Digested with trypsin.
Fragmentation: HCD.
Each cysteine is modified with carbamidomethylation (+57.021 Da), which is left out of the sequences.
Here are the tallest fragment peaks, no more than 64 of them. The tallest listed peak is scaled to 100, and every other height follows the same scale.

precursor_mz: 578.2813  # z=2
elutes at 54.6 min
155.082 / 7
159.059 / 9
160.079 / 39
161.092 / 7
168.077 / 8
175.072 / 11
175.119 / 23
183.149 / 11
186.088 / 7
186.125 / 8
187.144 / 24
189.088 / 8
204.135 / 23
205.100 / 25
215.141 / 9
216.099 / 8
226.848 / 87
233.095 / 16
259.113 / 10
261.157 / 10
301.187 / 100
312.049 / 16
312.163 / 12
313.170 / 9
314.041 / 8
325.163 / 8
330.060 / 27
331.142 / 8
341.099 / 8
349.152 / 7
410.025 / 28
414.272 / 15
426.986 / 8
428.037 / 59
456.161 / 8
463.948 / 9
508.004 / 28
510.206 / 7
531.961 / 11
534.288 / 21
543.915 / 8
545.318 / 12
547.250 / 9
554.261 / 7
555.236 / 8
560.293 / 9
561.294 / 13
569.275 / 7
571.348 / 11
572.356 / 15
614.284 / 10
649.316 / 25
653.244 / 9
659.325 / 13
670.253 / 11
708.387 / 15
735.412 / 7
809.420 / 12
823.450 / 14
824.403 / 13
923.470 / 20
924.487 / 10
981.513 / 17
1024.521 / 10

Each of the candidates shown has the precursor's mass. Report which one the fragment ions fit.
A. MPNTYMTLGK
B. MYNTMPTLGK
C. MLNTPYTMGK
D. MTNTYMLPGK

MTNTYMLPGK, listed as D.

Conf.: very strong
Ions assigned:
* 186.125 = y2-H2O
* 204.135 = y2
* 205.100 = a2
* 233.095 = b2
* 301.187 = y3
* 414.272 = y4
* 510.206 = internal NTYM
* 545.318 = y5
* 569.275 = prec-H2O++
* 708.387 = y6
* 809.420 = y7
* 923.470 = y8
* 1024.521 = y9